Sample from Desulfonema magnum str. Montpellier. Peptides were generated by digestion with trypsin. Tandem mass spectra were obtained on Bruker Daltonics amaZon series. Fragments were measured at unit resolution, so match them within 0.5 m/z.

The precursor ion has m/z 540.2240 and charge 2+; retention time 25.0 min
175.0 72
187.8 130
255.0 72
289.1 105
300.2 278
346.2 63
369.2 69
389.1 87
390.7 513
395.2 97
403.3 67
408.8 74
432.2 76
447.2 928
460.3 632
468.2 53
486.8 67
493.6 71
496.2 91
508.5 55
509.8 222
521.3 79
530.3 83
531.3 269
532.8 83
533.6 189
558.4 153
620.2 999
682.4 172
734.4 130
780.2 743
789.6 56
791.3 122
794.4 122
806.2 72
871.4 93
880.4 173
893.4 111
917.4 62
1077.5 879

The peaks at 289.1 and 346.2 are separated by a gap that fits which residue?
Gap 57.1: glycine (G), residue mass 57.0.

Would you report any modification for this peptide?
Yes: carbamidomethylation on C4 and carbamidomethylation on C5.

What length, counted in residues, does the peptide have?
11 residues long.

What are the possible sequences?
- DALC[+57.0215]C[+57.0215]GGGGGR 99%

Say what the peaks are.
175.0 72 y1
187.8 130 unassigned
255.0 72 unassigned
289.1 105 y3
300.2 278 b3
346.2 63 y4
369.2 69 unassigned
389.1 87 unassigned
390.7 513 y8^2
395.2 97 unassigned
403.3 67 y5
408.8 74 unassigned
432.2 76 a4
447.2 928 y9^2
460.3 632 y6
468.2 53 unassigned
486.8 67 unassigned
493.6 71 unassigned
496.2 91 unassigned
508.5 55 unassigned
509.8 222 unassigned
521.3 79 unassigned
530.3 83 unassigned
531.3 269 p-H2O^2
532.8 83 unassigned
533.6 189 unassigned
558.4 153 unassigned
620.2 999 y7 or b5
682.4 172 unassigned
734.4 130 b7
780.2 743 y8
789.6 56 unassigned
791.3 122 b8
794.4 122 unassigned
806.2 72 unassigned
871.4 93 unassigned
880.4 173 unassigned
893.4 111 y9
917.4 62 unassigned
1077.5 879 unassigned

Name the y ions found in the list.
y1, y3, y4, y5, y6, y8 and y9.

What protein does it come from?
Heterodisulfide reductase, subunit B (bamD, A0A975BSJ4), residues 313 to 323.